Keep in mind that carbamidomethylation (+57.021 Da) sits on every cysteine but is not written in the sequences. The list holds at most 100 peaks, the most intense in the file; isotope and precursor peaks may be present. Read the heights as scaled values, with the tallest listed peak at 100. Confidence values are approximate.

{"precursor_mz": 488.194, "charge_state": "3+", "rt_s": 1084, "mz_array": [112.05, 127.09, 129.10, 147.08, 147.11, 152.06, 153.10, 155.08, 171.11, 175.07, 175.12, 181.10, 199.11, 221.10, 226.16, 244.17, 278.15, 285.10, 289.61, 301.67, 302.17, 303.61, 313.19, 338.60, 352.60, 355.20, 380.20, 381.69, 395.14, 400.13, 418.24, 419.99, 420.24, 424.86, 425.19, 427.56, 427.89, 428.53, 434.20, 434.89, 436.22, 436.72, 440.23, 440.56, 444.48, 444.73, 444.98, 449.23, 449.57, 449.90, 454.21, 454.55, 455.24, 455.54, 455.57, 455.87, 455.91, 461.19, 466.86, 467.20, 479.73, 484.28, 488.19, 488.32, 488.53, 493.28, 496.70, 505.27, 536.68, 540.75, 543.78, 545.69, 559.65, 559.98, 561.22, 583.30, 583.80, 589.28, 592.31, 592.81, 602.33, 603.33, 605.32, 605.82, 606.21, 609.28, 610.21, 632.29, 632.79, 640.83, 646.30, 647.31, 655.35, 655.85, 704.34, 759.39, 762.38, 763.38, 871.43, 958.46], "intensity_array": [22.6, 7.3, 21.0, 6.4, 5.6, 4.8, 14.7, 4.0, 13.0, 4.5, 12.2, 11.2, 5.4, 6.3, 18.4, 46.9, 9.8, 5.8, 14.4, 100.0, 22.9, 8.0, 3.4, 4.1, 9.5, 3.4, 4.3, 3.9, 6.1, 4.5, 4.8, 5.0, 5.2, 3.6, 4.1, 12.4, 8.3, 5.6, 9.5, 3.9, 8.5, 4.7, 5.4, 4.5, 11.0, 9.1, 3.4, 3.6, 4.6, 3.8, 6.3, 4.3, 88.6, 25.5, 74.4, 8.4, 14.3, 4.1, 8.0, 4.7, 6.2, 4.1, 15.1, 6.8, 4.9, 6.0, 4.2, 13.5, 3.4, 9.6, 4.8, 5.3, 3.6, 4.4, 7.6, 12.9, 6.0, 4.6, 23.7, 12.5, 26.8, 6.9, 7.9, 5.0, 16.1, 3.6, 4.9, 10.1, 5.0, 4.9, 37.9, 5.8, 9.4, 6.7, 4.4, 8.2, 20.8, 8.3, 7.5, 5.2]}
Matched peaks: y1 at 147.11, y2 at 244.17, y5 at 589.28, y6 at 646.30, y7 at 759.39, y7(2+) at 380.20, b2 at 285.10, b3 at 400.13, b5(2+) at 352.60, b9(2+) at 545.69, b10(2+) at 610.21, y1-H2O at 129.10, y2-H2O at 226.16, y3-H2O at 355.20, y10-H3PO4(2+) at 540.75, y11-H3PO4(2+) at 609.28, b2-CH4SO at 221.10, b5-H3PO4 at 606.21, b5-H3PO4(2+) at 303.61, b9-H3PO4(2+) at 496.70, b9-H2O(2+) at 536.68, b10-H3PO4(2+) at 561.22, precursor-H3PO4(3+) at 455.54, precursor-CH4SO(3+) at 466.86, precursor(3+) at 488.19, precursor-H3PO4(3+) iso1 at 455.87, precursor-CH4SO(3+) iso1 at 467.20, precursor(3+) iso1 at 488.53, y6 iso1 at 647.31
Call: M[Oxidation]HDS[Phospho]HLGSEEPK (0.99)
Mods: oxidation on M1 and phosphorylation on S4
Molecular formula: C56H88N17O25PS
Share of listed intensity explained: 28%
Cleavages seen: 8 of 11
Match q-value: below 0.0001
Taxon: Homo sapiens

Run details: Sample species: Homo sapiens. Conditions of this sample: material: brain tissue, entorhinal cortex; clinical group: Alzheimer's disease (Braak stage III-IV); extract: Fe(III)-IMAC phosphopeptide enrichment. Proteins were subjected to digestion with trypsin. Fragmentation by HCD; spectra measured on Q Exactive HF.